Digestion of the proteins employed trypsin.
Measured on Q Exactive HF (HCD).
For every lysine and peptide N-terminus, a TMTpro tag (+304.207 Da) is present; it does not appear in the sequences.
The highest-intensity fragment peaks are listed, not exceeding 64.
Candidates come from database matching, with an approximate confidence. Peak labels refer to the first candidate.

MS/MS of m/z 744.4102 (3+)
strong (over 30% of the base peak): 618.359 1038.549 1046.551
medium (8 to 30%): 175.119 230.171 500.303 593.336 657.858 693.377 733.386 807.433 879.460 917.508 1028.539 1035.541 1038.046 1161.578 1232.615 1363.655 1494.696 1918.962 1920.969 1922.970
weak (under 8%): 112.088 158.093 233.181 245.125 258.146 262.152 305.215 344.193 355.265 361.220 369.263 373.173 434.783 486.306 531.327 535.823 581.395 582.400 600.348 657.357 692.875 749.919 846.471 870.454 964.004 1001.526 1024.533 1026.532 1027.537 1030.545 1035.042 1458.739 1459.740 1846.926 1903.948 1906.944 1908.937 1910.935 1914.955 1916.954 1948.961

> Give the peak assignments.
  175.119 y1
  262.152 y2
  361.220 y3
  531.327 y5
  618.359 y6
  733.386 y7
  846.471 y8
  917.508 y9
  1046.551 y10
  1161.578 y11
  1232.615 y12
  1363.655 y13
  1494.696 y14
  369.263 b1 2+
  434.783 b2 2+
  500.303 b3 2+
  535.823 b4 2+
  593.336 b5 2+
  657.858 b6 2+
  693.377 b7 2+
  749.919 b8 2+
  807.433 b9 2+
  879.460 b11 2+
  158.093 y1-NH3
  245.125 y2-NH3
  344.193 y3-NH3
  600.348 y6-H2O
  1028.539 y10-H2O
  870.454 b11-H2O 2+
  258.146 int(SGL)
  373.173 int(LDSG)
  112.088 immonium R-NH3
  305.215 cleaved tag

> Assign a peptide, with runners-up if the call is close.
KMMADEALDSGLVSR (almost certain)